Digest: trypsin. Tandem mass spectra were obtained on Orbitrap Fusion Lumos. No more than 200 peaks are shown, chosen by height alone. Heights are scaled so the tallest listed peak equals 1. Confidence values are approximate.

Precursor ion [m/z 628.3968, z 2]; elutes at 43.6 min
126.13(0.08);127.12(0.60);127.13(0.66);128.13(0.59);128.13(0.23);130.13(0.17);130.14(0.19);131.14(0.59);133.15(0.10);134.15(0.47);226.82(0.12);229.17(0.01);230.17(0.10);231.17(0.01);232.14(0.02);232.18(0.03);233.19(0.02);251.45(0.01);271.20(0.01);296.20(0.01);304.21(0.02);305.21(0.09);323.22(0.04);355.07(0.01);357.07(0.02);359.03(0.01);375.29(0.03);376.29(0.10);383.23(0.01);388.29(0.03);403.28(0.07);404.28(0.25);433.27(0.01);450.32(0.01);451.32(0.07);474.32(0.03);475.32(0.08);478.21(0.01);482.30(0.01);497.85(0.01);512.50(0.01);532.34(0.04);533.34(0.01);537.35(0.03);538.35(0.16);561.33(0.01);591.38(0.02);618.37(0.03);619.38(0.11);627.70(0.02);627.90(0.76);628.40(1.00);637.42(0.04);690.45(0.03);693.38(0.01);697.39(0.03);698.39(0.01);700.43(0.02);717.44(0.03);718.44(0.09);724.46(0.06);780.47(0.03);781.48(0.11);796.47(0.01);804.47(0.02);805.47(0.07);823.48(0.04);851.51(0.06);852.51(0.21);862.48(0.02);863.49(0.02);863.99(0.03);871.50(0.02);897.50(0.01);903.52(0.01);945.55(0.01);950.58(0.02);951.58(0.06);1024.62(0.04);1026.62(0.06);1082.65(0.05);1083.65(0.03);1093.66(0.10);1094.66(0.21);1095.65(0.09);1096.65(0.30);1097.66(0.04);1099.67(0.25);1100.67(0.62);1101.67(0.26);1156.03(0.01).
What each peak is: [(126.13, "reporter ion"), (127.12, "reporter ion"), (127.13, "reporter ion"), (128.13, "reporter ion"), (128.13, "reporter ion"), (130.13, "reporter ion"), (130.14, "reporter ion"), (131.14, "reporter ion"), (133.15, "reporter ion"), (134.15, "reporter ion"), (305.21, "cleaved tag"), (376.29, "a1"), (404.28, "b1"), (451.32, "y1"), (475.32, "b2"), (532.34, "b3"), (538.35, "y2"), (591.38, "a4"), (619.38, "b4"), (628.40, "precursor++"), (637.42, "y3"), (690.45, "a5"), (700.43, "b5-H2O"), (718.44, "b5"), (724.46, "y4"), (781.48, "y5"), (805.47, "b6"), (852.51, "y6")]
Candidate: [+304.2071]-VAGSVSK[+304.2071]
Assignment confidence: confident
Modifications: a TMTpro tag on the N-terminus and a TMTpro tag on K7
Chemical formula: C43[13C]14H100N10[15N]4O16
Matched intensity: 61%
Cleavages seen: 6 of 6
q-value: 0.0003
Measured neutral mass: 1254.779 Da
Residues whose order the peaks leave open: none